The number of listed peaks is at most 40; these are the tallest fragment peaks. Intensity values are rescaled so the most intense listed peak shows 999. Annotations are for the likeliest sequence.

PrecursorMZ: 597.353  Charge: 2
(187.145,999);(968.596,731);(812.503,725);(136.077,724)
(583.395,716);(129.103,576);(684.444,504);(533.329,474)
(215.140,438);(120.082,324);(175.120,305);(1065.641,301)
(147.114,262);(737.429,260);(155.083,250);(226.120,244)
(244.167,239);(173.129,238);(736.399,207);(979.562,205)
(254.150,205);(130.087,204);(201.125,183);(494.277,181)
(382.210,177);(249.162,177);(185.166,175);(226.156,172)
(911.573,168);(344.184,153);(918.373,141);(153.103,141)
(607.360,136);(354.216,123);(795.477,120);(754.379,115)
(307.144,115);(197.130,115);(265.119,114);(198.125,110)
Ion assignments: 129.103: y1-18 | 130.087: y1-17 | 147.114: y1 | 187.145: a2 | 197.130: b2-18 | 215.140: b2 | 226.156: y2-18 | 244.167: y2 | 344.184: b3 | 737.429: y7 | 979.562: y9
Best hit: TIELGLSHVPK (prob. 99%)
Mods: none
Formula: C54H92N14O16
Theoretical neutral mass: 1192.6816 Da
Share of listed intensity explained: 31%
Bonds covered: 5 of 10
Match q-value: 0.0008
Neutral mass: 1192.691 Da

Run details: Organism of origin: Arabidopsis thaliana. Conditions of this sample: strain: Col-0; genotype: wild type; material: seedlings (cotyledons); treatment: lincomycin; time: 6 days after sowing; extract: soluble protein fraction. The peptides come from proteins digested with trypsin. The mass spectrometer used for acquisition was Q Exactive.